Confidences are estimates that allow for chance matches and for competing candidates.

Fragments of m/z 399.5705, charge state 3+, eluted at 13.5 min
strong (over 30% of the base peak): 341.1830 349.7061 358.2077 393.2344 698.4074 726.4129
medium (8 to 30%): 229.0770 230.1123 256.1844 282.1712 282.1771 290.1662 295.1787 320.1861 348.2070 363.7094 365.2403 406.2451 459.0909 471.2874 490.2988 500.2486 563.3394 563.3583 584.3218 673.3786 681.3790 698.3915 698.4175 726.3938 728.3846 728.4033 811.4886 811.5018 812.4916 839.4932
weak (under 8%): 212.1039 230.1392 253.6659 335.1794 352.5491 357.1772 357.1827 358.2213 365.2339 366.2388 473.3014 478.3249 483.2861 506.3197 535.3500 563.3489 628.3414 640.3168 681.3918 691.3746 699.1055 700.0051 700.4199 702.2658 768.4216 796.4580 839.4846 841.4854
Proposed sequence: RVHIGYLPNK (confidence 0.99)
Share of listed intensity explained: 51%
Bond coverage: 5 of 9
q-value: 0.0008
Source protein: GTP cyclohydrolase 1 (Gch1, Q05915)
Precursor neutral mass: 1195.690 Da
Residues the ladder does not order: R1-H3, P8-K10
Interpreted peaks: {"212.10": "PN internal", "253.67": "b4^2+", "282.18": "b5^2+", "341.18": "y3-NH3", "358.21": "y3", "363.71": "b6^2+", "365.24": "a3", "393.23": "b3", "471.29": "y4", "478.32": "a4", "506.32": "b4", "563.34": "b5", "691.37": "y6", "698.41": "a6", "726.41": "b6", "811.49": "a7", "812.49": "a7 isotope", "839.48": "b7"}

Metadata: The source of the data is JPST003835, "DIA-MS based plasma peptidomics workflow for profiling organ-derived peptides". Species sampled: Mus musculus. Recorded for this sample: material: liver; extract: endogenous peptide extract. The workflow contained no protease digestion step. Acquired on timsTOF HT.